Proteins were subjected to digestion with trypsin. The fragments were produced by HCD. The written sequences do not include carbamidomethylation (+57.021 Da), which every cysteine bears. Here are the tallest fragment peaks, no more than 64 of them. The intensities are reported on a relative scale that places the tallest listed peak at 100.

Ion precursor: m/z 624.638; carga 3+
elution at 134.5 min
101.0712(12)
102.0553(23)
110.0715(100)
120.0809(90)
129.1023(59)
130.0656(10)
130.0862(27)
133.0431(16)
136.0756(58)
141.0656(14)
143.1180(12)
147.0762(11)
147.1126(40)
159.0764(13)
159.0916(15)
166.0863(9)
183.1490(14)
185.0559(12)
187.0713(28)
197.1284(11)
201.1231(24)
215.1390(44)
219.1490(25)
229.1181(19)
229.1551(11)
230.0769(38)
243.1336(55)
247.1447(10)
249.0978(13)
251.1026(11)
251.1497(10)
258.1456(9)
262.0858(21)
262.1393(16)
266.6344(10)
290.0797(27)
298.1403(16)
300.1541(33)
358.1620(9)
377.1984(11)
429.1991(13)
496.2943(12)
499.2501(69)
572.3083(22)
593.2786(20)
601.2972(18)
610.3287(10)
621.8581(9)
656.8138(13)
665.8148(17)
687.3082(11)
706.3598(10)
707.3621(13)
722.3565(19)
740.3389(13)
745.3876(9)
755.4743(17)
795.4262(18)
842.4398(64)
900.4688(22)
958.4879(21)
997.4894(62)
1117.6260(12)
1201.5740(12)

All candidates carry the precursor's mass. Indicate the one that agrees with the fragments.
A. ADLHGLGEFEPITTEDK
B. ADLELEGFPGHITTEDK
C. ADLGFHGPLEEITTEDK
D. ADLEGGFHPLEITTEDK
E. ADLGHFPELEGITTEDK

B
b and y ions that find a matching peak: 6 for A, 13 for B, 6 for C, 8 for D and 6 for E.

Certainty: very high, 99%
Assignments:
* 102.0553 = imm. E
* 110.0715 = imm. H
* 120.0809 = imm. F
* 129.1023 = y1-H2O
* 130.0862 = y1-NH3
* 147.1126 = y1
* 159.0764 = a2
* 187.0713 = b2
* 197.1284 = int IT-H2O
* 201.1231 = int DL-CO
* 215.1390 = int IT
* 229.1181 = int DL
* 243.1336 = int LE
* 251.1497 = int HI
* 262.1393 = y2
* 300.1541 = b3
* 358.1620 = int DLE
* 429.1991 = b4
* 499.2501 = y9++
* 593.2786 = y5
* 601.2972 = y11++
* 656.8138 = y12-H2O++
* 665.8148 = y12++
* 706.3598 = y6
* 722.3565 = y13++
* 997.4894 = y9
* 1201.5740 = y11